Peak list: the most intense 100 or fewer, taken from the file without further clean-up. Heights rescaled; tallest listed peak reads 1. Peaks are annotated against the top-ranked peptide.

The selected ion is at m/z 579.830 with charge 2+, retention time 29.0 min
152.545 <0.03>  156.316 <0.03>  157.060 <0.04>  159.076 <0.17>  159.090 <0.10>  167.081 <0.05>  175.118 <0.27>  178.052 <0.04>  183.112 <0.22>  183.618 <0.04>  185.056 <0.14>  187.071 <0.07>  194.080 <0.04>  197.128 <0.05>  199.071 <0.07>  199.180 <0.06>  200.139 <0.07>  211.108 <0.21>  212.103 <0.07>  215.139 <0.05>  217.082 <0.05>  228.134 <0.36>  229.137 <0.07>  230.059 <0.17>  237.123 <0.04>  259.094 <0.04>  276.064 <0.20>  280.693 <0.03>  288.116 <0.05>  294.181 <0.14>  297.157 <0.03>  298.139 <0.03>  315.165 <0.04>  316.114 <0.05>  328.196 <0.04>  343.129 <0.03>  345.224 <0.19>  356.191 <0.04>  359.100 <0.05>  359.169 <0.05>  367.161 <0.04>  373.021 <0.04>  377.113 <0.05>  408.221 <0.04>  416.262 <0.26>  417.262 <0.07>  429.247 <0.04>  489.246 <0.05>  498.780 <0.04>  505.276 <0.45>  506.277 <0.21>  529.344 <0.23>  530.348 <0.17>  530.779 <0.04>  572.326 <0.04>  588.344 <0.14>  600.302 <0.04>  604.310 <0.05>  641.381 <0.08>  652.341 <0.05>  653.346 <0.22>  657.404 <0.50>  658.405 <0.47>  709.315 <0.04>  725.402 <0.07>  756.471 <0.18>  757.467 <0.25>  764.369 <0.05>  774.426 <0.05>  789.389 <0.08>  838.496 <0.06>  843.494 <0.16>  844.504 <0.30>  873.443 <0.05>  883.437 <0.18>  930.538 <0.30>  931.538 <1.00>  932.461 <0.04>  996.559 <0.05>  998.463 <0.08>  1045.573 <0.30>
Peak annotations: 175.118 is y1 +R | 345.224 is y3 +GL | 416.262 is y4 +A | 529.344 is y5 +L | 657.404 is y6 +Q | 756.471 is y7 +V | 930.538 is y9 +SS | 228.134 is b2 +LN | 315.165 is b3 +S | 328.196 is y3-NH3 | 211.108 is b2-NH3 | 297.157 is b3-H2O | 298.139 is b3-NH3 | 200.139 is a2 | 229.137 is b2 iso1 | 417.262 is y4 iso1 | 530.348 is y5 iso1 | 658.405 is y6 iso1 | 757.467 is y7 iso1 | 931.538 is y9 iso1
Peptide matches: {"LNSSVQLAGLR isolated at M+1": "90%"}
Calculated monoisotopic mass: 1156.6564 Da
Share of listed intensity explained: 47%
Order not shown by the fragments: L1-N2, G9-L10

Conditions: Sample source (organism): Homo sapiens. The digest was prepared with trypsin. Fragmentation: HCD.